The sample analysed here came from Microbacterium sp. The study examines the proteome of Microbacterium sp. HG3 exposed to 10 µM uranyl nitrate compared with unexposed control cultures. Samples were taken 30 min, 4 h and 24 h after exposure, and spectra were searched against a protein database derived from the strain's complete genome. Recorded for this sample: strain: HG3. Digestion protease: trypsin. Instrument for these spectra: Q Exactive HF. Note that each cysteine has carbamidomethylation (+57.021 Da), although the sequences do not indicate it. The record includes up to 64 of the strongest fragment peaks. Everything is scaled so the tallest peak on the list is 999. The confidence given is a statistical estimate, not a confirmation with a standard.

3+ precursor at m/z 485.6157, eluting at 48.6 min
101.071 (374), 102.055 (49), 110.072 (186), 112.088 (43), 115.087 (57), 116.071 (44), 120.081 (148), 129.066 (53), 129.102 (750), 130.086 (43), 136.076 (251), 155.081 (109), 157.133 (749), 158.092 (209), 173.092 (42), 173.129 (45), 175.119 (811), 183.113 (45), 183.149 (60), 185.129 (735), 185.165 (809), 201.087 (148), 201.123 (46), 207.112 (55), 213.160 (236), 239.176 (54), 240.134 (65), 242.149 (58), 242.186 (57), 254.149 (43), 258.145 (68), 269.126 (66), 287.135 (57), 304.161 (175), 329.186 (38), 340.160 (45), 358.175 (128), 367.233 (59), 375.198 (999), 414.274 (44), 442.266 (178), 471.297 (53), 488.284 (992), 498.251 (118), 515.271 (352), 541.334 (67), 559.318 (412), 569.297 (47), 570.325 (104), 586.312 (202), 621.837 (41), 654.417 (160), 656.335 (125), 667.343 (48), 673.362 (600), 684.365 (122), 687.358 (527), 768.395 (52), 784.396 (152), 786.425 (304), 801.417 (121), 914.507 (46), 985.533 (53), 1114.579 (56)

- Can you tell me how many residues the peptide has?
  It contains 13 residues.

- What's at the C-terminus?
  Arginine [R].

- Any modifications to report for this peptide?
  No, none to report.

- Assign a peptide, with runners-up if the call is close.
  VLKEALQNALAER (99%)

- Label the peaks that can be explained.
  m/z 101.071: immonium Q
m/z 102.055: immonium E
m/z 112.088: immonium R-NH3
m/z 158.092: y1-NH3
m/z 173.092: EA-CO internal
m/z 175.119: y1
m/z 185.165: a2
m/z 201.087: EA internal
m/z 213.160: b2
m/z 240.134: KE-H2O internal
m/z 242.149: LQ internal
m/z 242.186: LK internal
m/z 258.145: KE internal
m/z 287.135: y2-NH3
m/z 304.161: y2
m/z 358.175: y3-NH3
m/z 375.198: y3
m/z 442.266: LKEA internal
m/z 488.284: y4
m/z 541.334: b5
m/z 559.318: y5
m/z 621.837: y11 2+
m/z 654.417: b6
m/z 656.335: y6-NH3
m/z 673.362: y6
m/z 784.396: y7-NH3
m/z 801.417: y7
m/z 914.507: y8
m/z 985.533: y9
m/z 1114.579: y10
Probably co-isolated: ALVTAPGWR (2+, m/z 485.78): b2 185.129, y4 515.271, y5 586.312, y6 687.358, y7 786.425